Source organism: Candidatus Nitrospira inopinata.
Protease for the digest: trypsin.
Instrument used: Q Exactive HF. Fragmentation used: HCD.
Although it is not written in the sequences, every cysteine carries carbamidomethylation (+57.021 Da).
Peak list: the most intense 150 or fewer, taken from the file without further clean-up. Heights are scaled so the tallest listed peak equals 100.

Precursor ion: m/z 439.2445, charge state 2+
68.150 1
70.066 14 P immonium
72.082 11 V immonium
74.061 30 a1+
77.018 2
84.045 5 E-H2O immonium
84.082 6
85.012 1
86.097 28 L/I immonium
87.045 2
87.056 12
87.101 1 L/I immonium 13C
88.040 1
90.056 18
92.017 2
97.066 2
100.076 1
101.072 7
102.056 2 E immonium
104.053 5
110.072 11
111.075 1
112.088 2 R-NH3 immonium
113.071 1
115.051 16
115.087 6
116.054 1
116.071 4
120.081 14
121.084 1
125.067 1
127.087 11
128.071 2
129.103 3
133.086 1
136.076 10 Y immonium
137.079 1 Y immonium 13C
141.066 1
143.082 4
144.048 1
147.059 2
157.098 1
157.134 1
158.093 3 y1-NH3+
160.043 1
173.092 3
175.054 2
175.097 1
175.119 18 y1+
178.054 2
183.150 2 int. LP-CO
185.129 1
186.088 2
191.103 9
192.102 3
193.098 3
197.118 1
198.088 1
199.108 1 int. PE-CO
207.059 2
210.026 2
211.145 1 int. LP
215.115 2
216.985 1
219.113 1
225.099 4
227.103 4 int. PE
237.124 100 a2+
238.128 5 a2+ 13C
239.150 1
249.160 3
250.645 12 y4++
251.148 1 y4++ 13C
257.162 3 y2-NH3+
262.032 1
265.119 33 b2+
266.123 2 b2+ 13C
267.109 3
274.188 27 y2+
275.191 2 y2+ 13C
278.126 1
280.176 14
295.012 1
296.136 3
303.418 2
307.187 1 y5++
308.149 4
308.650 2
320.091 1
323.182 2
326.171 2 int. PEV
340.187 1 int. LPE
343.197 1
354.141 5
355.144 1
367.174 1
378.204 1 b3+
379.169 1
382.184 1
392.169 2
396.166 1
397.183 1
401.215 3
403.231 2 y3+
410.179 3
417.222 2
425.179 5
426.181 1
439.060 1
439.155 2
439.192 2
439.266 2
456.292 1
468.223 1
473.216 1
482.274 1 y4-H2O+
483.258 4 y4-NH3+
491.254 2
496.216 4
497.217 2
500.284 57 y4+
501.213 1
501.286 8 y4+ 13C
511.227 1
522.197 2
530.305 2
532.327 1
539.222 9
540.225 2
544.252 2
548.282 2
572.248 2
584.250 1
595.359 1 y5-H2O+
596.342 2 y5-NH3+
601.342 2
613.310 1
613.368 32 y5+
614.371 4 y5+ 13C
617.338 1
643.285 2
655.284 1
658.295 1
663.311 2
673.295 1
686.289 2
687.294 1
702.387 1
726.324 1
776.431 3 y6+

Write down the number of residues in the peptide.
Number of residues: 7.

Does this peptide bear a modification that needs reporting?
None to report.

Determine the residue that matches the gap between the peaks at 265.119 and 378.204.
The spacing comes out at 113.085. That corresponds to leucine or isoleucine (L/I), residue mass 113.084.

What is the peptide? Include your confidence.
TYLPEVR
Assignment confidence: confident
Competing matches: -

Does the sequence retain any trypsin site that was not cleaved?
It has none.

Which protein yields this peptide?
Probable phosphoketolase (NITINOP_0707, A0A0S4KVN5), residues 640 to 646.